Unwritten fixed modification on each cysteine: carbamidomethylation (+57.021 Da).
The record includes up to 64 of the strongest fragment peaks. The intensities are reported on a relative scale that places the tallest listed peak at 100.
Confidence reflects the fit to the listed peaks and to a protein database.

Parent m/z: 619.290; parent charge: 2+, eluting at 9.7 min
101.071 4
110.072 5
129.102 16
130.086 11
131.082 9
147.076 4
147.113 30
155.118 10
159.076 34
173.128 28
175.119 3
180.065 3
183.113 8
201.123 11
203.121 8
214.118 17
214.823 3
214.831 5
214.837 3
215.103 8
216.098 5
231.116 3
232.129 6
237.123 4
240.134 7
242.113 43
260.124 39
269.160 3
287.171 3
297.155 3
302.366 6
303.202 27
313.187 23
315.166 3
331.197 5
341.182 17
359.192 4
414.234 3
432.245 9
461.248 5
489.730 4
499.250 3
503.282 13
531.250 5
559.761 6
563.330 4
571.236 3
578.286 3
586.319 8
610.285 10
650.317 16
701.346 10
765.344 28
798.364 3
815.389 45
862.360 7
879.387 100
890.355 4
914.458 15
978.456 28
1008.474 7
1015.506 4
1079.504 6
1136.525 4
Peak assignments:
y1+ +K: 147.113
y3+ +GV: 303.202
y4+ +E: 432.245
y5+ +A: 503.282
y6+ +M(ox): 650.317
y7+ +D: 765.344
y8+ +N: 879.387
y9+ +V: 978.456
y9++: 489.730
y10+ +T: 1079.504
y11+ +G: 1136.525
b2+ +TG: 159.076
b3+ +T: 260.124
b4+ +V: 359.192
y1-H2O+: 129.102
y1-NH3+: 130.086
y4-H2O+: 414.234
y6-CH4SO+: 586.319
y7-CH4SO+: 701.346
y8-CH4SO+: 815.389
y8-NH3+: 862.360
y9-CH4SO+: 914.458
y10-CH4SO+: 1015.506
y10-H2O++: 531.250
y11-H2O++: 559.761
b3-H2O+: 242.113
b4-H2O+: 341.182
b6-NH3+: 571.236
a2+: 131.082
a3+: 232.129
a4+: 331.197
precursor-H2O++: 610.285
int(TV-CO): 173.128
int(TV-H2O): 183.113
int(TV): 201.123
int(VN): 214.118
int(TVN-H2O): 297.155
int(TVN): 315.166
Potential peptides:
* TGTVNDM(ox)AEGVK (99%)
Elemental formula: C49H84N14O21S
Monoisotopic mass: 1236.5656 Da
Matched intensity: 82%
Bond coverage: 10 of 11
Observed mass: 1236.565 Da
Order not fixed by the main ion series: G10-V11

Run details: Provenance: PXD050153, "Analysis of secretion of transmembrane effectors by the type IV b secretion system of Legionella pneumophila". Species: Legionella pneumophila. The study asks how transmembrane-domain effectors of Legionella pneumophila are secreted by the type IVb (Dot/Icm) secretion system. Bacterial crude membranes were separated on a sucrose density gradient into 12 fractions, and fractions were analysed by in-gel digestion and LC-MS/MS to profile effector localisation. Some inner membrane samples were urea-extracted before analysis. enzyme=trypsin. The peptide ions were fragmented by HCD; the mass spectrometer was Q Exactive.